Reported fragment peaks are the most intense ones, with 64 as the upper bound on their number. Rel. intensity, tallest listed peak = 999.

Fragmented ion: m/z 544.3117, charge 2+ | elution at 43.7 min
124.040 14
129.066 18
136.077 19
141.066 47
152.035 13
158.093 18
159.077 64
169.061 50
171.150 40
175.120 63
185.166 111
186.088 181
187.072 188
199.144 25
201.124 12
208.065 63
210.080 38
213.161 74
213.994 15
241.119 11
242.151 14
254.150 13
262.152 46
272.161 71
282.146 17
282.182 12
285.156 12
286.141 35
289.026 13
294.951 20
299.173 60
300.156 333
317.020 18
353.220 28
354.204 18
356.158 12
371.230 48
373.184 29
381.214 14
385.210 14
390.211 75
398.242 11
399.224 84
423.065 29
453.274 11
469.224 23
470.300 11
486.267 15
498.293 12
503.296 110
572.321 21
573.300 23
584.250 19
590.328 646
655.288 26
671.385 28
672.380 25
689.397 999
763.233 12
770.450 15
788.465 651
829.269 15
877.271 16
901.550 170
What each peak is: 175.120 is y(1)+ | 262.152 is y(2)+ | 390.211 is y(3)+ | 503.296 is y(4)+ | 590.328 is y(5)+ | 689.397 is y(6)+ | 788.465 is y(7)+ | 901.550 is y(8)+ | 187.072 is b(2)+ | 300.156 is b(3)+ | 399.224 is b(4)+ | 498.293 is b(5)+ | 158.093 is y(1)-NH3+ | 373.184 is y(3)-NH3+ | 486.267 is y(4)-NH3+ | 572.321 is y(5)-H2O+ | 573.300 is y(5)-NH3+ | 671.385 is y(6)-H2O+ | 770.450 is y(7)-H2O+ | 169.061 is b(2)-H2O+ | 282.146 is b(3)-H2O+ | 381.214 is b(4)-H2O+ | 159.077 is a(2)+ | 272.161 is a(3)+ | 371.230 is a(4)+ | 470.300 is a(5)+ | 171.150 is internal VV-CO | 185.166 is internal IV-CO | 199.144 is internal VV | 201.124 is internal SL | 213.161 is internal IV | 242.151 is internal LQ
Possible sequences:
  GQ(+0.98)IVVSLQSR	confident, 99%
Mods: deamidation on Q2
Molecular formula: C46H82N14O16
Calculated monoisotopic mass: 1086.6033 Da
Cleavages seen: 8 of 9
Measured neutral mass: 1086.609 Da
Residues whose order the peaks leave open: G1-Q2

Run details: Biological source: Homo sapiens. The digestion used trypsin. Fragmentation was carried out by HCD.